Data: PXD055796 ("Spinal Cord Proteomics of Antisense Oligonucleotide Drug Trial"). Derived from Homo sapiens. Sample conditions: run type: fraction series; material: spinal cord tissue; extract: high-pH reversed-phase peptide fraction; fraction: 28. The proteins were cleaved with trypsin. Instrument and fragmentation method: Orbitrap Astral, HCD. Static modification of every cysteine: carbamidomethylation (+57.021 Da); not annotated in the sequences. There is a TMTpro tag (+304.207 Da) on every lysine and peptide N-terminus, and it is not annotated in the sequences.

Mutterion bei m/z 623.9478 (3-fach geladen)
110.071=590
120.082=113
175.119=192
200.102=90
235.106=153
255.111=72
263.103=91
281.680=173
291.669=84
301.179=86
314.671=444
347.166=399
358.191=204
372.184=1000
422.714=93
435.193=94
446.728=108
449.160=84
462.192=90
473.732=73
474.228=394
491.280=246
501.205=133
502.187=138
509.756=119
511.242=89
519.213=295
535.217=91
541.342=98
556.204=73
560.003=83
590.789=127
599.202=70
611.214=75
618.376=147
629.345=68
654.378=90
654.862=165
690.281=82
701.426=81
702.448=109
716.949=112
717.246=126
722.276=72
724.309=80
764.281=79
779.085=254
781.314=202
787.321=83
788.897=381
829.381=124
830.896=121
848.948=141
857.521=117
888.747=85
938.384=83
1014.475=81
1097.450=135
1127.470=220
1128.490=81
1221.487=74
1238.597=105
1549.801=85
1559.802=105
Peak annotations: 372.184 [b4²⁺], 110.071 [immonium H], 314.671 [b3²⁺], 347.166 [y3], 474.228 [b6²⁺], 519.213 [y5], 491.280 [b2], 1127.470 [y11], 781.314 [y7], 175.119 [y1], 235.106 [int(DF-CO)], 502.187 [y5-NH3], 501.205 [y5-H2O], 120.082 [immonium F], 263.103 [int(DF)], 462.192 [y4], 200.102 [int(GAA)], 690.281 [y13²⁺], 764.281 [y7-NH3]
Suggested sequence: GEHDFGAAFDGDGDR - 0.99
Theoretical neutral mass: 1868.8250 Da
Intensity explained: 50%
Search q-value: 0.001
Protein: Phosphoglucomutase-1 (PGM1, P36871)
Location: 279-293
Species: Homo sapiens
Specificity: one end was not made by the enzyme
Order not shown by the fragments: G1-E2, F5-G6, F9-D10, G13-D14